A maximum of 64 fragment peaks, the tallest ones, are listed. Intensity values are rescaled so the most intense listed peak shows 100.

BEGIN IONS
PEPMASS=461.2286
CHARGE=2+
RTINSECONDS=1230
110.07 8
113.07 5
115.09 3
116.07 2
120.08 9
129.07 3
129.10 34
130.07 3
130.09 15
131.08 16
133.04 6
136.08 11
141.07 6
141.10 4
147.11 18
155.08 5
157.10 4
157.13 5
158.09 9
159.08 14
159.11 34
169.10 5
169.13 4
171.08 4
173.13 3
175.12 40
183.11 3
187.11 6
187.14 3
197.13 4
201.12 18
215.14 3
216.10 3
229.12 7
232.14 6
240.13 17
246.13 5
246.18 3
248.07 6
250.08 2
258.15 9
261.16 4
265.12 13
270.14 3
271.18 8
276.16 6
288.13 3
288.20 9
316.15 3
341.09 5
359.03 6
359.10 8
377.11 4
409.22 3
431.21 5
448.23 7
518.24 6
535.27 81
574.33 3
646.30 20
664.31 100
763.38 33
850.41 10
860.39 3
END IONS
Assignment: ASVESC[Carbamidomethyl]IR (confident)
Monoisotopic mass: 920.4386 Da | Mass error: +4.4 ppm | Explained intensity: 69% | Bond coverage: 7 of 7 | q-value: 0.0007 | Observed mass: 920.443 Da
Peak labels: {"a2": 131.08, "immonium C(cam)": 133.04, "b2-H2O": 141.07, "y1-NH3": 158.09, "b2": 159.08, "internal SV-CO": 159.11, "internal SV-H2O": 169.10, "y1": 175.12, "internal SV": 187.11, "internal VE-CO": 201.12, "internal VE": 229.12, "b3-H2O": 240.13, "internal SC[Carbamidomethyl]": 248.07, "b3": 258.15, "y2-NH3": 271.18, "y2": 288.20, "internal SVE": 316.15, "internal ESC[Carbamidomethyl]-H2O": 359.10, "internal ESC[Carbamidomethyl]": 377.11, "y3-NH3": 431.21, "y3": 448.23, "y4-NH3": 518.24, "y4": 535.27, "y5-H2O": 646.30, "y5": 664.31, "y6": 763.38, "y7": 850.41}

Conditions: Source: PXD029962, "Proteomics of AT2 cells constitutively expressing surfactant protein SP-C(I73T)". Species: Mus musculus. Recorded for this sample: strain: C57BL/6J; material: isolated lung alveolar type 2 cells; genotype: Sftpc I73T knock-in (I73T/CreERT). Proteolysis: trypsin. MS instrument: Q Exactive HF | fragmentation: HCD.